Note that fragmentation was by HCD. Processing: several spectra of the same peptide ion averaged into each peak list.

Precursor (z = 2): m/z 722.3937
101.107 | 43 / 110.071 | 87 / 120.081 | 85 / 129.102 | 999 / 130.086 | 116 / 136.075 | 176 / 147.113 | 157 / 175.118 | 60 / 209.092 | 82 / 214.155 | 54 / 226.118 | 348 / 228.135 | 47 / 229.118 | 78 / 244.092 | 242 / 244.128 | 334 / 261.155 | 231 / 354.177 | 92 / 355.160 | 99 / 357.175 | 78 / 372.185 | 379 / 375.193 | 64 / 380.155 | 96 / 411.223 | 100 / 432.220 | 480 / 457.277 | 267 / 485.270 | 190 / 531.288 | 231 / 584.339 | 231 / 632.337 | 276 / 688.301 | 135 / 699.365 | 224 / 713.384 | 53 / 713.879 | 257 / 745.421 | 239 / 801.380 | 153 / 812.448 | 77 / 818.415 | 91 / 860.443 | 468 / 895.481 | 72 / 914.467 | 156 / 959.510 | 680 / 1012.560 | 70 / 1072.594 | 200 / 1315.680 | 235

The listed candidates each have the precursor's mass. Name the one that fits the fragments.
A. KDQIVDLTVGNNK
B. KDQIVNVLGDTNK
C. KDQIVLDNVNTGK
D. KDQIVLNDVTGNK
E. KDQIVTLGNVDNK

Candidate A: KDQIVDLTVGNNK. A count of matched b and y ions gives 18 for A, 10 for B, 11 for C, 10 for D and 10 for E.

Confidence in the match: near certain
Peaks accounted for: a1+ 101.107, y1-H2O+ 129.102, y1-NH3+ 130.086, y1+ 147.113, b2-H2O+ 226.118, internal-DL 229.118, internal-DQ 244.092, b2+ 244.128, y2+ 261.155, b3-H2O+ 354.177, b3-NH3+ 355.160, internal-DQI 357.175, b3+ 372.185, y3+ 375.193, y4+ 432.220, a4+ 457.277, b4+ 485.270, y5+ 531.288, b5+ 584.339, y6+ 632.337, b6+ 699.365, precursor-H2O++ 713.384, precursor-NH3++ 713.879, y7+ 745.421, b7+ 812.448, y8+ 860.443, b8-H2O+ 895.481, y9+ 959.510, b9+ 1012.560, y10+ 1072.594, y12+ 1315.680